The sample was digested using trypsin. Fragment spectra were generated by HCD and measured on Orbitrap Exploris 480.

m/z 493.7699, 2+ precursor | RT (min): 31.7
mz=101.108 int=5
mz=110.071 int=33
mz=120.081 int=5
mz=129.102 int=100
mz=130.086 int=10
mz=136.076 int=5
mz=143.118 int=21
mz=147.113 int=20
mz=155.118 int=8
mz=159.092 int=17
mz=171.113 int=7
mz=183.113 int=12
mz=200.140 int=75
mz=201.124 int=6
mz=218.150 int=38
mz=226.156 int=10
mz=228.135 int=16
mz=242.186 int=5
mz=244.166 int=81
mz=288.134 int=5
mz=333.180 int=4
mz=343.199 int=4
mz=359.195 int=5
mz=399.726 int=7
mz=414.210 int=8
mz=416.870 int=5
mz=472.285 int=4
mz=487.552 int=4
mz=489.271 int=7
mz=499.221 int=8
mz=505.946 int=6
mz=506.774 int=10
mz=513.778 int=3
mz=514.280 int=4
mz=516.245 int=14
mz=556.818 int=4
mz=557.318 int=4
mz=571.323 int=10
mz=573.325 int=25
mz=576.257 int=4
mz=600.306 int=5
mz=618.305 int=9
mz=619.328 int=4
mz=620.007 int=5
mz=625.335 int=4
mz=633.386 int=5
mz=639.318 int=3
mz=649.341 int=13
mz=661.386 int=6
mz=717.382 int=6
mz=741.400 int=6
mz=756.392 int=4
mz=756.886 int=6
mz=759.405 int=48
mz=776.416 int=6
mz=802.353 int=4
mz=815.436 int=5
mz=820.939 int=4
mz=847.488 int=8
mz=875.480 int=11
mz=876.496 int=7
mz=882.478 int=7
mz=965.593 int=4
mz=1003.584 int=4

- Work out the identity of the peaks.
  y1 +K 147.113
y2 +P 244.166
y3 +D 359.195
y5 +TL 573.325
y6 +W 759.405
b2 +NL 228.135
b3 +W 414.210
y1-H2O 129.102
y1-NH3 130.086
y2-H2O 226.156
y6-H2O 741.400
a2 200.140
int WTLD 516.245
K immonium 101.108
W immonium 159.092

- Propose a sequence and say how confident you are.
  NLWTLDPK 99%

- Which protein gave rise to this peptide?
  Poly(Beta-D-mannuronate) lyase (Celly_0294, F0RHM0, Cellulophaga lytica), residues 738 to 745.